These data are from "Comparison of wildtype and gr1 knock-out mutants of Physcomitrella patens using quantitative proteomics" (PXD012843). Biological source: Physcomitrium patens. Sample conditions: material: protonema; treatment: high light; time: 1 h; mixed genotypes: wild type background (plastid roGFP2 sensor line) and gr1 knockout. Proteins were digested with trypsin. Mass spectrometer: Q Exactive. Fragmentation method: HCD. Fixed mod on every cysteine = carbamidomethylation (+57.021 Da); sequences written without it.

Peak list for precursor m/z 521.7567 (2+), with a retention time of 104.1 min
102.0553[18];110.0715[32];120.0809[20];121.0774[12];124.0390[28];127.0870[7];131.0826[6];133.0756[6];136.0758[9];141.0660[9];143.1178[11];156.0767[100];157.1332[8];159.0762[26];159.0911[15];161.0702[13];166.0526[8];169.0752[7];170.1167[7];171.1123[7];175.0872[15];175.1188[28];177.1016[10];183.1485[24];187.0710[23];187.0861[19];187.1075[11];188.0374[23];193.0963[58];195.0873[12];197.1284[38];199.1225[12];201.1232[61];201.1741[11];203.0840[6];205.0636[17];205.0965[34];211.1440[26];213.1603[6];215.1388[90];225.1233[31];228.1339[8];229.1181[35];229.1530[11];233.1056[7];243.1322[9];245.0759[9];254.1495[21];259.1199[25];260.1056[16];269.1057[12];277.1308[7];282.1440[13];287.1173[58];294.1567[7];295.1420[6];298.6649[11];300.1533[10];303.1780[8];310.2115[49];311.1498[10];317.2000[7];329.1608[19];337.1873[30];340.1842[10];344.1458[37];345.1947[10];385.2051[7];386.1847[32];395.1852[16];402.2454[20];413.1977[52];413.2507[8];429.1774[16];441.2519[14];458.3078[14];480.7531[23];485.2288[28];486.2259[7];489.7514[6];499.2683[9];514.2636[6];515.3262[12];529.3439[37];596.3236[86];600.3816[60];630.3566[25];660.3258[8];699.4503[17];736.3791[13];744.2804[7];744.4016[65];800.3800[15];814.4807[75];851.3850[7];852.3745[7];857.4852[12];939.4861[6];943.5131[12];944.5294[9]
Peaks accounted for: 102.0553 a1, 110.0715 imm(H), 156.0767 y1, 215.1388 a2, 225.1233 b2-H2O, 243.1322 b2, 269.1057 y2-H2O, 282.1440 b3-H2O, 287.1173 y2, 298.6649 y5++, 300.1533 b3, 310.2115 PIV internal, 386.1847 y3, 429.1774 b4-H2O, 441.2519 PIVM internal, 499.2683 y4, 596.3236 y5, 736.3791 y7-CH4SO, 800.3800 y7
Hits:
1. ELGM[+15.9949]PIVMH	99%
Modified residues: oxidation on M4; Matched intensity: 30%; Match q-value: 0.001; Species: Physcomitrium patens; Termini: one end was not made by the enzyme; Order taken from the database: E1-L2